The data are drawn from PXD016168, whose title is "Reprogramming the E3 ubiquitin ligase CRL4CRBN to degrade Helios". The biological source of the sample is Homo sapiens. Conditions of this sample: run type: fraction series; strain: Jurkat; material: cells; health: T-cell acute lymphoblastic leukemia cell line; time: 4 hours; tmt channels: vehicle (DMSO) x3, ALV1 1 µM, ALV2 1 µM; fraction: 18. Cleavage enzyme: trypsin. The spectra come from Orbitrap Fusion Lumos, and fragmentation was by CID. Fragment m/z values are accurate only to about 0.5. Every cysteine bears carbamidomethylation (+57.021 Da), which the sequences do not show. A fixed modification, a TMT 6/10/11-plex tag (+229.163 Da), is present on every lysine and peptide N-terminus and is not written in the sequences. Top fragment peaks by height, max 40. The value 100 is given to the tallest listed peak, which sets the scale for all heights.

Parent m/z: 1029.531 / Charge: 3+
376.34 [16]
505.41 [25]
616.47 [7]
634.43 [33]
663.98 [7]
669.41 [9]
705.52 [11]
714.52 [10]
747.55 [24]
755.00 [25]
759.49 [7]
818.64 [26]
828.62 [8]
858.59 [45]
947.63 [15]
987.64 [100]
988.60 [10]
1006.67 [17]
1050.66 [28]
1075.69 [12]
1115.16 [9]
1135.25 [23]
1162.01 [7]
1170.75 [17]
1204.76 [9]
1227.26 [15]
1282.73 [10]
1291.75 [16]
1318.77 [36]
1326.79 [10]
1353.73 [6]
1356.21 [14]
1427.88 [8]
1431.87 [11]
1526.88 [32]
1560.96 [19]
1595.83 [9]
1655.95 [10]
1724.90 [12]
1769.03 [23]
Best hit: ACIANVEPNQTVEINEQEALEEK
How sure: very strong
Other possibilities: none found
Modified residues: only the fixed ones
Molecular formula: C125[13C]8H218N32[15N]2O47S
Theoretical neutral mass: 3085.5643 Da
Matched intensity: 94%
Bond coverage: 16 of 22
Species: Homo sapiens
Neutral mass: 3085.571 Da
Order taken from the database: A1-N5, P8-Q10
Marked peaks:
ion	m/z
y1+	376.34
y2+	505.41
y3-H2O+	616.47
y3+	634.43
b10++	663.98
b11-H2O++	705.52
b11++	714.52
y4+	747.55
b12-H2O++	755.00
b5+	759.49
y5+	818.64
b13++	828.62
b6+	858.59
y6+	947.63
b7+	987.64
b7+ isotope	988.60
b16++	1006.67
y16++	1050.66
y7+	1075.69
y17++	1115.16
b18++	1135.25
b19++ or a9+	1170.75
y8+	1204.76
b20++	1227.26
b21-H2O++	1282.73
b21++	1291.75
y9+	1318.77
b10+	1326.79
b22++	1356.21
b11+	1427.88
y10+	1431.87
b12+	1526.88
y11+	1560.96
b13+	1655.95
b14+	1769.03